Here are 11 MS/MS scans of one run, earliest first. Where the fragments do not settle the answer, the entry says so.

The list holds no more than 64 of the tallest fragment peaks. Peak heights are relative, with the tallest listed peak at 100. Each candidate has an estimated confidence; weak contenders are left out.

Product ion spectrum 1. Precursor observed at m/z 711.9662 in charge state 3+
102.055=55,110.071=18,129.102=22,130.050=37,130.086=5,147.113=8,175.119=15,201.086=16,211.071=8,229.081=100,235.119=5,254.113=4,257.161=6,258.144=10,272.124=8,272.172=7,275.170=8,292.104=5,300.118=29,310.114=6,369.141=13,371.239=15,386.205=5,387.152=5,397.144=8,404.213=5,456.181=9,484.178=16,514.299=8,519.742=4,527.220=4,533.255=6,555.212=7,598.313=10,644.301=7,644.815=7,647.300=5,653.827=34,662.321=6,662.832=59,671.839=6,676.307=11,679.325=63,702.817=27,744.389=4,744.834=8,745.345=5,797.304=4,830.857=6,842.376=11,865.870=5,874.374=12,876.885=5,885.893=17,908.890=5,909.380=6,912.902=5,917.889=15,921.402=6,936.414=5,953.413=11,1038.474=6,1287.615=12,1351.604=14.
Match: (+27.99)-AEASSGDHPTDTEM(+15.99)KEEQK - 75%
Assignments: 229.08 [b2], 102.06 [imm. E], 300.12 [b3], 129.10 [y1-18], 110.07 [imm. H], 885.89 [y16-64^2+], 201.09 [a2], 917.89 [y16^2+], 1351.60 [y11], 369.14 [b4-18], 874.37 [y15^2+], 676.31 [y11^2+], 953.41 [y17^2+], 842.38 [y15-64^2+], 258.14 [y2-17], 397.14 [int(SGDH)], 272.12 [a3], 211.07 [b2-18], 147.11 [y1], 275.17 [y2], 744.83 [y12^2+], 644.30 [y11-64^2+], 257.16 [y2-18], 533.26 [y4], 1038.47 [y8], 310.11 [int(GDH)], 909.38 [y16-17^2+], 830.86 [y14^2+], 386.21 [y3-18], 130.09 [y1-17], 387.15 [b4], 908.89 [y16-18^2+], 404.21 [y3], 235.12 [int(HP)], 519.74 [y8^2+], 744.39 [y6-64]

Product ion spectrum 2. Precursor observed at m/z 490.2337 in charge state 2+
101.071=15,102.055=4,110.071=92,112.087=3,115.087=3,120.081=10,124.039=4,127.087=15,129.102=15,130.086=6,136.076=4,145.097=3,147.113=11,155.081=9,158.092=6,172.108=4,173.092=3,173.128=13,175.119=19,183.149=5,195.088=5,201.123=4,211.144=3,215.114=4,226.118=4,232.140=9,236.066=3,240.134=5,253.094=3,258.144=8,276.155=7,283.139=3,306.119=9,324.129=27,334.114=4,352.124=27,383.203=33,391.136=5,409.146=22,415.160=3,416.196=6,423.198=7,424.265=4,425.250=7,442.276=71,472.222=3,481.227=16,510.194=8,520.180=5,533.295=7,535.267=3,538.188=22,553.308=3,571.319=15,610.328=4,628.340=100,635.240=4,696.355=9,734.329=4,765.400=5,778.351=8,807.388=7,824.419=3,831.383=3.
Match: (+27.99)-ADHGEPIGR - 90%
Molecular formula: C40H62N14O15
Assignments: 628.34 [y6], 110.07 [imm. H], 442.28 [y4], 383.20 [y7^2+], 324.13 [a3], 352.12 [b3], 409.15 [b4], 538.19 [b5], 175.12 [y1], 481.23 [precursor-18^2+], 571.32 [y5], 232.14 [y2], 510.19 [a5], 425.25 [y4-17], 158.09 [y1-17], 195.09 [int(HG)], 765.40 [y7], 391.14 [b4-18], 183.15 [int(PI-28)], 520.18 [b5-18], 215.11 [y2-17], 334.11 [b3-18], 102.06 [imm. E], 610.33 [y6-18], 424.27 [y4-18], 635.24 [b6], 112.09 [imm. R-17], 553.31 [y5-18], 211.14 [int(PI)], 253.09 [int(DH)]

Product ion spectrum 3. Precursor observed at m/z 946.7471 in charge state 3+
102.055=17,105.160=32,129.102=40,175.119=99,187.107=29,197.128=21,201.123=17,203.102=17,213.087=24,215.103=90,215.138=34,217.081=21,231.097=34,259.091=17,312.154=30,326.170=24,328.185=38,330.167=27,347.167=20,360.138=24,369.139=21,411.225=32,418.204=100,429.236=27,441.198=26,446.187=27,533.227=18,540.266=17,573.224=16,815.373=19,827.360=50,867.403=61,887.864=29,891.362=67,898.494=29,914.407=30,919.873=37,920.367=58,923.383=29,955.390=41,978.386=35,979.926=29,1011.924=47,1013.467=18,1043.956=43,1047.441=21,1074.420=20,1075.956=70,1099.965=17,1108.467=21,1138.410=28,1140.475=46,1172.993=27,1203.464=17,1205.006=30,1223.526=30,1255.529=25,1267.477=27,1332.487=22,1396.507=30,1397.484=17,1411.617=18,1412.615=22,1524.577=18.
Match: VDLTEEGALAGQEKEEC(+57.02)SPNM(+15.99)DAGDR selected as M+1 - 99%
Molecular formula: C112H181N33O49S2
Assignments: 418.20 [y4], 175.12 [y1], 215.10 [b2], 1075.96 [y20^2+], 891.36 [y8], 920.37 [y16^2+ isotope], 827.36 [y8-64], 1011.92 [y18^2+], 1140.48 [y21^2+], 1043.96 [y20-64^2+], 955.39 [y17^2+], 328.19 [b3], 919.87 [y16^2+], 978.39 [y9], 215.14 [int(LT)], 231.10 [int(TE)], 411.23 [b4-18], 312.15 [int(DLT-18)], 1223.53 [y23-64^2+], 1396.51 [y12], 1205.01 [y22^2+], 187.11 [a2], 923.38 [y17-64^2+], 887.86 [y16-64^2+], 979.93 [y18-64^2+], 1138.41 [y10], 446.19 [y8^2+], 330.17 [int(DLT)], 1172.99 [y22-64^2+], 1267.48 [y11], 429.24 [b4], 1255.53 [y23^2+], 213.09 [int(TE-18)], 360.14 [int(TEE)], 1047.44 [y19^2+], 197.13 [int(LT-18)], 347.17 [y3], 1074.42 [y10-64], 815.37 [b8], 1013.47 [b19-18^2+], 533.23 [y5], 1524.58 [y13], 1203.46 [y11-64], 102.06 [imm. E], 259.09 [int(EE)], 540.27 [b5-18], 203.10 [int(TE-28)]

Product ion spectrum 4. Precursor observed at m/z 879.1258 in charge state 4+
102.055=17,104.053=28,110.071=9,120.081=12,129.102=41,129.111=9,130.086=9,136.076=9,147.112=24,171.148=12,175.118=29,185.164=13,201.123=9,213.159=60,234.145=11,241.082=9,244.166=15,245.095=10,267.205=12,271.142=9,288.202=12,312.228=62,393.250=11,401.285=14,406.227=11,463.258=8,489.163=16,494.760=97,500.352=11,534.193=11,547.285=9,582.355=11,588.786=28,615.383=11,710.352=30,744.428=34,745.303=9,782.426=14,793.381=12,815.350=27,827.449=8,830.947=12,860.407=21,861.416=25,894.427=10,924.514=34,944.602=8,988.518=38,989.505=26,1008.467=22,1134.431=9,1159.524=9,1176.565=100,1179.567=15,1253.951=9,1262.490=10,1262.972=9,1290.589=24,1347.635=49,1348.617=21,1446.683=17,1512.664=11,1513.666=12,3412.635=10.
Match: EEADGN(+0.98)KMEEEEGAKGEDEEMADPM(+15.99)EDVIIR selected as M+1 - 65%; EEADGNKMEEEEGAKGEDEEMADPM(+15.99)EDVIIR selected as M+2 - 25%
The extra dalton could be deamidation or an isotope peak.
Assignments, taking the likeliest candidate: 494.76 [y8^2+], 988.52 [y8], 924.51 [y8-64], 744.43 [y6], 175.12 [y1], 104.05 [imm. M], 102.06 [a1], 489.16 [int(DPM(+15.99)E)], 401.29 [y3], 288.20 [y2], 500.35 [y4], 615.38 [y5], 745.30 [b7], 241.08 [b2-18], 1262.97 [b23^2+], 1253.95 [b23-18^2+], 1134.43 [b10]

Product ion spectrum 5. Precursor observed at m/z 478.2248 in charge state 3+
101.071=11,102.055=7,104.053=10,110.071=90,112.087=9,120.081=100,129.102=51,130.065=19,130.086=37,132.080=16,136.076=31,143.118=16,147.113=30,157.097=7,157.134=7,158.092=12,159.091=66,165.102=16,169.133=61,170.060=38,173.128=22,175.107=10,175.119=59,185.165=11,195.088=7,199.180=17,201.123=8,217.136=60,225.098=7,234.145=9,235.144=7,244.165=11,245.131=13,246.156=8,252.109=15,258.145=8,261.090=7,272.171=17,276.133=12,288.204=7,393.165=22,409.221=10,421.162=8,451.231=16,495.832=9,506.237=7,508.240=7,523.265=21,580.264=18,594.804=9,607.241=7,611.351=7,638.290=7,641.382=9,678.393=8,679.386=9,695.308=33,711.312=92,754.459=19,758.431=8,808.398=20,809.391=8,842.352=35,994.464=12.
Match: WGGHWLGDNYAR selected as M+1 - 99%
Molecular formula: C66H86N20O17
Assignments: 110.07 [imm. H], 159.09 [imm. W], 175.12 [y1], 695.31 [y6], 136.08 [imm. Y], 523.27 [y4], 808.40 [y7], 252.11 [int(GGH)], 994.46 [y8], 158.09 [y1-17], 409.22 [y3], 112.09 [imm. R-17], 246.16 [y2], 638.29 [y5], 506.24 [y4-17]

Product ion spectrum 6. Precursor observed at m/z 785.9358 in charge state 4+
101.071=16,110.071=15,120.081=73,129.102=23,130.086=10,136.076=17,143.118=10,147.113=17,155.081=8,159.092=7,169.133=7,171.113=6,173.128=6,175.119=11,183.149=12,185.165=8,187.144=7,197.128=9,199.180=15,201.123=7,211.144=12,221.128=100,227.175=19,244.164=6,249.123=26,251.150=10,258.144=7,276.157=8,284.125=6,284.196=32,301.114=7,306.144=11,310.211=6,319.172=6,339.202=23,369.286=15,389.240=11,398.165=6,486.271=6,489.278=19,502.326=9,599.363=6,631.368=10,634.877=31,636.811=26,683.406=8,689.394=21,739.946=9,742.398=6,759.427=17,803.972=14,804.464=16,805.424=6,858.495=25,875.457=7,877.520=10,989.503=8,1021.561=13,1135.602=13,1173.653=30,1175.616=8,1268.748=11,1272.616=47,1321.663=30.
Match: IHKDHLIGIGIAPLQFLPGENADSLGLSGR selected as M+2 - 90%
Molecular formula: C141H228N40O41
Assignments: 120.08 [imm. F], 1272.62 [y13], 284.20 [int(LIG)], 634.88 [b12^2+], 636.81 [y13^2+], 339.20 [int(PLQ)], 689.39 [y7], 489.28 [y5], 101.07 [imm. Q], 110.07 [imm. H], 803.97 [b15^2+], 175.12 [y1], 1268.75 [b12], 251.15 [b2], 739.95 [b14^2+], 989.50 [y10], 683.41 [b13^2+], 875.46 [y9], 301.11 [int(GEN)], 258.14 [int(SLG)], 486.27 [int(PLQF)], 284.13 [int(PGE)], 599.36 [b11^2+], 319.17 [y3], 398.17 [int(PGEN)]

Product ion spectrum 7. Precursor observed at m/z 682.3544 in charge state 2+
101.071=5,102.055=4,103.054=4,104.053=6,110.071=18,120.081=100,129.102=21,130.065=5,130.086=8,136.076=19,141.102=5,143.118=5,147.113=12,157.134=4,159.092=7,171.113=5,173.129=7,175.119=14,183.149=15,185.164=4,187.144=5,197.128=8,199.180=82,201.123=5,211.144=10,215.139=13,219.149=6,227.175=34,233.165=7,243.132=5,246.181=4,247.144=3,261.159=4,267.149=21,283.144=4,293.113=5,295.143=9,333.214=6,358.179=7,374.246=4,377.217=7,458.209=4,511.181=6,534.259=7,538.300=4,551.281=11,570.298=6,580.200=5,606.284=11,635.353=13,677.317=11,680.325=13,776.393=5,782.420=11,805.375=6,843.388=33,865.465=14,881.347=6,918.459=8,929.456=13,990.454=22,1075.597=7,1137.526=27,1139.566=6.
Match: LIFFYEW(+31.99)SVK - 90%
Molecular formula: C69H94N12O17
Assignments: 120.08 [imm. F], 199.18 [a2], 227.18 [b2], 843.39 [y6], 1137.53 [y8], 990.45 [y7], 267.15 [int(FF-28)], 129.10 [y1-18], 136.08 [imm. Y], 680.33 [y5], 147.11 [y1], 551.28 [y4], 295.14 [int(FF)], 130.09 [y1-17], 159.09 [imm. W], 233.17 [int(IF-28)], 534.26 [y4-17], 511.18 [int(YEW(+31.99))], 333.21 [y3], 293.11 [int(YE)], 261.16 [int(IF)], 102.06 [imm. E], 458.21 [int(FFY)], 246.18 [y2], 374.25 [b3]

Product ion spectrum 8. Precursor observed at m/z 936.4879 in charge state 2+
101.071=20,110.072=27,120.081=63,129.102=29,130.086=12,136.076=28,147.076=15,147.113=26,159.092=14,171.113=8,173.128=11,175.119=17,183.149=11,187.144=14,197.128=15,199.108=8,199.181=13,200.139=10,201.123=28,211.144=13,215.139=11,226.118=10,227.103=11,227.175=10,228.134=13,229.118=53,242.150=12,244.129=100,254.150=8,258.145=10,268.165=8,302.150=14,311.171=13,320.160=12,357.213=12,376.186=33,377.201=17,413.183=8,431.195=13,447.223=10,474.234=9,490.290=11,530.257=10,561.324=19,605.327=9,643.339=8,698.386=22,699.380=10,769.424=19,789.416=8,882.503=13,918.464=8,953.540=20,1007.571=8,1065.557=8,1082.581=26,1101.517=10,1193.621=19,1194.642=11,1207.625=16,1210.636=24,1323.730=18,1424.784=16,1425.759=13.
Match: VEFATLQEALAHALTEK selected as M+1 - 90%
Molecular formula: C84H135N21O27
Assignments: 120.08 [imm. F], 229.12 [b2], 376.19 [b3], 129.10 [y1-18], 201.12 [a2], 110.07 [imm. H], 147.11 [y1], 1082.58 [y10], 1210.64 [y11], 698.39 [y6], 953.54 [y9], 101.07 [imm. Q], 769.42 [y7], 561.32 [y5], 1193.62 [y11-17], 1323.73 [y12], 377.20 [y3], 1424.78 [y13], 197.13 [int(TL-18)], 187.14 [int(TL-28)], 302.15 [int(FAT-18)], 882.50 [y8], 130.09 [y1-17], 242.15 [int(LQ)], 320.16 [int(FAT)], 215.14 [int(TL)], 490.29 [y4], 447.22 [b4], 258.15 [y2-18], 530.26 [b5-18], 918.46 [b8], 643.34 [b6-18], 1065.56 [y10-17], 789.42 [b7]

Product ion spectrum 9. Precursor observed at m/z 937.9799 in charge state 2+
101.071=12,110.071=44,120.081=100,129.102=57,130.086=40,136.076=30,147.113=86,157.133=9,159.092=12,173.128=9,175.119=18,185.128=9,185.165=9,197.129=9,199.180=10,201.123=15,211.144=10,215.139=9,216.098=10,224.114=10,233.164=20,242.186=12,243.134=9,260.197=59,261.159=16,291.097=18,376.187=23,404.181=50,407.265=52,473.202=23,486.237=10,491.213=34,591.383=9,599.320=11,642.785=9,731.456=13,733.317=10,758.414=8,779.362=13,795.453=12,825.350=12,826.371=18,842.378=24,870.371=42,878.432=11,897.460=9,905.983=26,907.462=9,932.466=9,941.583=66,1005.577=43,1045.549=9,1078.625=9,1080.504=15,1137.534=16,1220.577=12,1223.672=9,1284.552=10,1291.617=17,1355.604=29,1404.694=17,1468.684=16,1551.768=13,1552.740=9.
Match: (+27.99)-FDLSQNHPLGM(+15.99)AIFLK - 85%
Molecular formula: C86H131N21O24S
Assignments: 120.08 [imm. F], 147.11 [y1], 941.58 [y9-64], 260.20 [y2], 129.10 [y1-18], 407.27 [y3], 404.18 [b3], 110.07 [imm. H], 1005.58 [y9], 870.37 [b7], 130.09 [y1-17], 491.21 [b4], 1355.60 [b12], 905.98 [precursor-64^2+], 842.38 [a7], 376.19 [a3], 473.20 [b4-18], 233.16 [int(IF-28)], 291.10 [b2], 1404.69 [b13-64], 1137.53 [b10], 261.16 [int(IF)], 1468.68 [b13], 201.12 [int(LS)], 1080.50 [b9], 242.19 [y2-18], 101.07 [imm. Q], 599.32 [int(PLGM(+15.99)AI)], 1284.55 [b11], 211.14 [int(PL)], 733.32 [b6], 216.10 [int(SQ)], 486.24 [int(PLGM(+15.99)A)], 642.79 [b11^2+], 157.13 [int(AI-28)], 173.13 [int(LS-28)], 185.13 [int(AI)], 591.38 [y5]

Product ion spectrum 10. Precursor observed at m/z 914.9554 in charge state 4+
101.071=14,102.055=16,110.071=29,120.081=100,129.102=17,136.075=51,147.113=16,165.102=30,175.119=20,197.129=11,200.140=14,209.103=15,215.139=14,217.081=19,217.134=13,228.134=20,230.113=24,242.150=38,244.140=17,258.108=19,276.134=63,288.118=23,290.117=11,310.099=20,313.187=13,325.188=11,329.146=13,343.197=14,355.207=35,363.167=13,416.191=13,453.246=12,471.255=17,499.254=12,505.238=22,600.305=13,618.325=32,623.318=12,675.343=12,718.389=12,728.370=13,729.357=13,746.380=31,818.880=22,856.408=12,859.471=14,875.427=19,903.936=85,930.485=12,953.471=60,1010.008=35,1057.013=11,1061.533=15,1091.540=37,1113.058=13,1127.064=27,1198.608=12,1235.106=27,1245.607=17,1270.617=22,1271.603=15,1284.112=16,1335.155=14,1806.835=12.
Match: none found

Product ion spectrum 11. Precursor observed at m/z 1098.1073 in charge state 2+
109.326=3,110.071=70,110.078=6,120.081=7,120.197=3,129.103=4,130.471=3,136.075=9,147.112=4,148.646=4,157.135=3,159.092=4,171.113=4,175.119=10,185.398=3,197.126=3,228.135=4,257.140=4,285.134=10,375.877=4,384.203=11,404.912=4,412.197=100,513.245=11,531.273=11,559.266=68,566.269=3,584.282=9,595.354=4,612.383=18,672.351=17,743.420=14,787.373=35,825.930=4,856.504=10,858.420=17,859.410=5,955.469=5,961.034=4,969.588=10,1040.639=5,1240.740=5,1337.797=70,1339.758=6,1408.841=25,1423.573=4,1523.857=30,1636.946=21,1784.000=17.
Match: (+27.99)-FVHFIDAPSLALIMPIVQR - 90%
Molecular formula: C104H163N25O25S
Assignments: 412.20 [b3], 1337.80 [y12], 110.07 [imm. H], 559.27 [b4], 787.37 [b6], 1523.86 [y14], 1408.84 [y13], 1636.95 [y15], 612.38 [y5], 672.35 [b5], 858.42 [b7], 1784.00 [y16], 743.42 [y6], 531.27 [a4], 384.20 [a3], 513.25 [int(HFID)], 856.50 [y7], 175.12 [y1], 969.59 [y8], 285.13 [int(HF)], 120.08 [imm. F], 1040.64 [y9], 1240.74 [y11], 955.47 [b8], 257.14 [int(HF-28)], 961.03 [y17^2+], 228.14 [int(VQ)], 595.35 [y5-17]

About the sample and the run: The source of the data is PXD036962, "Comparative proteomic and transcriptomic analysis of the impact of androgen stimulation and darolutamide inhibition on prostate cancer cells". Biological source: Homo sapiens. Conditions of this sample: strain: VCaP; material: prostate cancer cell line. Digestion of the proteins employed trypsin. Note that the data were acquired on Q Exactive Plus with HCD fragmentation.